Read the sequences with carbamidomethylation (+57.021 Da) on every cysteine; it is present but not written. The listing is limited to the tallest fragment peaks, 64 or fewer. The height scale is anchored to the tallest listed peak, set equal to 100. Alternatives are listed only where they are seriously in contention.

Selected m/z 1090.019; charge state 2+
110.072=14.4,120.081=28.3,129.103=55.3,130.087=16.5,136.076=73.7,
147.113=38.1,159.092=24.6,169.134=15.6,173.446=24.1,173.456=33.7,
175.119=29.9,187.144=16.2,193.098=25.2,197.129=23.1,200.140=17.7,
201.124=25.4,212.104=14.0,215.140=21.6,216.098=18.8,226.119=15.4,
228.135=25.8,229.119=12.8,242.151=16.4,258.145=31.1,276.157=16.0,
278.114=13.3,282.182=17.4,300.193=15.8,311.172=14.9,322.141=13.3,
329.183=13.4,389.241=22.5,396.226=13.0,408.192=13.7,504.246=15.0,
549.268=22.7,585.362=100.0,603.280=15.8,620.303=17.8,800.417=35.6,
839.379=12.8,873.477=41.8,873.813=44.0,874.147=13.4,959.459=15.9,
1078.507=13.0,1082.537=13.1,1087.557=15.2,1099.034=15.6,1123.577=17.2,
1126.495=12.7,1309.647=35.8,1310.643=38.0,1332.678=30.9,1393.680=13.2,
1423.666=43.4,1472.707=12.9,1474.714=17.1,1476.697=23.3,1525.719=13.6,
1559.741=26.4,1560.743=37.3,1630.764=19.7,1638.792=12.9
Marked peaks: {"y1": 147.113, "y2": 276.157, "y3": 389.241, "y5": 585.362, "y9": 1123.577, "y11": 1309.647, "y12": 1472.707, "y13": 1559.741, "y14": 1630.764, "b3": 322.141, "b5": 549.268, "b6": 620.303, "y1-H2O": 129.103, "y1-NH3": 130.087, "y2-H2O": 258.145, "b6-NH3": 603.280, "a2": 193.098, "int TNL-H2O": 311.172, "int TNL": 329.183, "F immonium": 120.081, "Y immonium": 136.076, "y11 iso1": 1310.643, "y13 iso1": 1560.743}
Proposed peptide: GYTNLASYGEYNNFPVIEK - 99%
Modified residues: none; Matched intensity: 46%; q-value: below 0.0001; Stretches of unproven order: G1-T3, N4-L5, G9-E10, Y11-F14, P15-V16

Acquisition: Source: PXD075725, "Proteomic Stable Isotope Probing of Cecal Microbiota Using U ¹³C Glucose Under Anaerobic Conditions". Conditions of this sample: organism: mouse cecal microbiota; treatment: 100% U-13C glucose labelling; medium: deoxygenated M9 medium with 0.3 g/L sodium thioglycolate; setting: anaerobic incubation. Proteins were cut into peptides with trypsin. Acquired on Orbitrap Fusion Lumos with HCD.